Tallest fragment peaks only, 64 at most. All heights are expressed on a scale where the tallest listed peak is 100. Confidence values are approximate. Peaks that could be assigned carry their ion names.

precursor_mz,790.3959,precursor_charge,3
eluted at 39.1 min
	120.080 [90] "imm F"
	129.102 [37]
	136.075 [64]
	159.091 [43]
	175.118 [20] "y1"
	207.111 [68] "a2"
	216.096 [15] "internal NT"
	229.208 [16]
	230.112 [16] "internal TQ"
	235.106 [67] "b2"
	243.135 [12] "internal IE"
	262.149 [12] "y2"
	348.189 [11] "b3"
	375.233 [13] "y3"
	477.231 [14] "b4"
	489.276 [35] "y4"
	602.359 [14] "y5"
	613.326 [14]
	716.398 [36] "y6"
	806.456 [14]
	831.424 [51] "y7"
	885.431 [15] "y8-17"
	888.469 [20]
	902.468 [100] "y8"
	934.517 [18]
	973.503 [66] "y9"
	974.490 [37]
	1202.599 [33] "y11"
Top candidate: SFIEVANTASFTQAADNLNLSR (0.99)
PTMs: none | Calculated monoisotopic mass: 2368.1659 Da | Mass error: -0.0 ppm | Cleavages seen: 13 of 21 | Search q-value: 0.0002 | Protein's organism: Vibrio cholerae | Neutral mass: 2368.166 Da | Residues whose order the peaks leave open: S1-F2, V5-F11, T12-Q13

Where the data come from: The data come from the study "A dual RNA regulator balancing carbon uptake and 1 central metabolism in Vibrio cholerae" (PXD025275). The biological material was derived from Vibrio cholerae O1 biovar El Tor str. N16961. Anti-FLAG co-immunoprecipitation from mid-log LB cultures; SP3 cleanup, reduction, alkylation, trypsin digestion; nanoLC on Acclaim PepMap C18 (50 cm) coupled to Q Exactive Plus; Proteome Discoverer SequestHT search. Proteolysis: trypsin. Instrument = Q Exactive Plus; fragmentation = HCD.